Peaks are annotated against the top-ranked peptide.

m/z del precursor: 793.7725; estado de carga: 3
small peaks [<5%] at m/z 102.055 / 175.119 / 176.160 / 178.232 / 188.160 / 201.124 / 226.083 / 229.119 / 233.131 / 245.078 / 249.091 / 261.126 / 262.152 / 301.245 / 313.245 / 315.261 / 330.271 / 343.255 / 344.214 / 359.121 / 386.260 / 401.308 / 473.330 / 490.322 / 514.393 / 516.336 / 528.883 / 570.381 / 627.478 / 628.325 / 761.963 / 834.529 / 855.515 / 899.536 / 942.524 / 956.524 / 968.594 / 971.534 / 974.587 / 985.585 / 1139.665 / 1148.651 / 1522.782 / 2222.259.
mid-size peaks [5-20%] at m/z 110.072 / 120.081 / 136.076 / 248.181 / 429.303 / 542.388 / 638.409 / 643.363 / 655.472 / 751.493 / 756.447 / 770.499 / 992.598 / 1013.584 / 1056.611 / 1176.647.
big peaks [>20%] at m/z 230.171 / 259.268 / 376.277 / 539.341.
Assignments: 376.277 = y1 +K(tmt); 539.341 = y2 +Y; 638.409 = y3 +V; 751.493 = y4 +L; 429.303 = b2 +K(tmt)A; 542.388 = b3 +L; 655.472 = b4 +L; 770.499 = b5 +D; 899.536 = b6 +E; 1013.584 = b7 +N; 1176.647 = b8 +Y; 834.529 = y5-CH4SO; 992.598 = y7-CH4SO; 1139.665 = y8-CH4SO; 330.271 = a1; 401.308 = a2; 514.393 = a3; 627.478 = a4; 985.585 = a7; 1148.651 = a8; 201.124 = LD-CO internal; 229.119 = LD internal; 233.131 = M(ox)L-CO internal; 245.078 = DE internal; 249.091 = TM(ox) internal; 261.126 = M(ox)L internal; 359.121 = DEN internal; 102.055 = immonium E; 120.081 = immonium F; 136.076 = immonium Y; 230.171 = whole tag
ID: K(tmt)ALLDENYFGTM(ox)LVYK(tmt) (confident)
Mods: a TMT 6/10/11-plex tag on K1, oxidation on M12 and a TMT 6/10/11-plex tag on K16 | Theoretical neutral mass: 2378.2962 Da | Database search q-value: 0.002 | From protein: Phosphate acetyltransferase (pta, P39646) | Order taken from the database: K1-A2, F9-M12

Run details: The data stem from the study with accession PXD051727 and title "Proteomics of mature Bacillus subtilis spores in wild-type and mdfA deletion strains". Sample origin: Bacillus subtilis PY79. Experimental condition: strain: PY79; material: mature spores; extract: high pH reversed-phase peptide fraction; fraction: 5. Protein cleavage by trypsin. The spectra were recorded on Orbitrap Fusion.